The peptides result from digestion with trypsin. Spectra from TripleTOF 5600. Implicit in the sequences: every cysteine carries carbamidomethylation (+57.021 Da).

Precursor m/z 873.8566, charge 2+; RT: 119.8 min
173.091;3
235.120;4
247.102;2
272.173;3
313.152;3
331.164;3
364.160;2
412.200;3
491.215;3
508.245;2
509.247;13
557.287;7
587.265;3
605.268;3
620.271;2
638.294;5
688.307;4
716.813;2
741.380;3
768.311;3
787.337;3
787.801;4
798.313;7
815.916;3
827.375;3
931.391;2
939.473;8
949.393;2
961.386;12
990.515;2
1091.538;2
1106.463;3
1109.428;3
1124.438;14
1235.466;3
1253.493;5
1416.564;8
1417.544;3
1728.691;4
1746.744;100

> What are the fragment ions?
y4+	412.200
y5+	509.247
y6+	638.294
y7+	798.313
y8+	961.386
y9+	1124.438
y10+	1253.493
y11+	1416.564
y13++	787.801
b2+	173.091
b4+	331.164
b8+	949.393
b9+	1109.428
y6-H2O+	620.271
y10-H2O+	1235.466
b4-H2O+	313.152
b6-H2O+	605.268
b7-H2O+	768.311
b8-H2O+	931.391
int EPH	364.160

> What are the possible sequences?
TAGTYEYYCEPHQGA (prob. 99%)

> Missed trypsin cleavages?
It has none.